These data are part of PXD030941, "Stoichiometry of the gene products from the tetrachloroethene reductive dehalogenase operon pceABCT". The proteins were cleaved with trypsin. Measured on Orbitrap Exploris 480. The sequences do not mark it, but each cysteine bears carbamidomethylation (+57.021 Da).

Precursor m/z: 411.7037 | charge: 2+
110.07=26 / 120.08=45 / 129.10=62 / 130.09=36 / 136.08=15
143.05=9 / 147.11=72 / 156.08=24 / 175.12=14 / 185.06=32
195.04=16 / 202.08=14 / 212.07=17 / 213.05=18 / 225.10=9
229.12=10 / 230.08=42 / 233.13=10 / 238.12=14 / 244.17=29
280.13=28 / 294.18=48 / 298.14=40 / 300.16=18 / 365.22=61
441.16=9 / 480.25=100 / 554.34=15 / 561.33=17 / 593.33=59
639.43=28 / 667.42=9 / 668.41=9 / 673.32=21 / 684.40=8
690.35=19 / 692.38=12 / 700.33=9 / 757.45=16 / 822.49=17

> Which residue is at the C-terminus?
Lysine, K.

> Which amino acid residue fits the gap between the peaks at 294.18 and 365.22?
gap=71.04; residue=alanine (A); residue mass=71.04

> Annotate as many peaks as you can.
| m/z | ion |
|---|---|
| 120.08 | immonium F |
| 129.10 | y_1-H2O |
| 130.09 | y_1-NH3 |
| 147.11 | y_1 |
| 202.08 | a_2 |
| 212.07 | b_2-H2O |
| 213.05 | b_2-NH3 |
| 229.12 | int ID |
| 230.08 | b_2 |
| 294.18 | y_2 |
| 300.16 | int IDA |
| 365.22 | y_3 |
| 441.16 | b_4-NH3 |
| 480.25 | y_4 |
| 593.33 | y_5 |
| 690.35 | y_6-NH3 |

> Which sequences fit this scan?
DNIDAFK
Chance of being right: 0.99
Alternatives: nothing close

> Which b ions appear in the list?
b2.

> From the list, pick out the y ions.
y1, y2, y3, y4 and y5.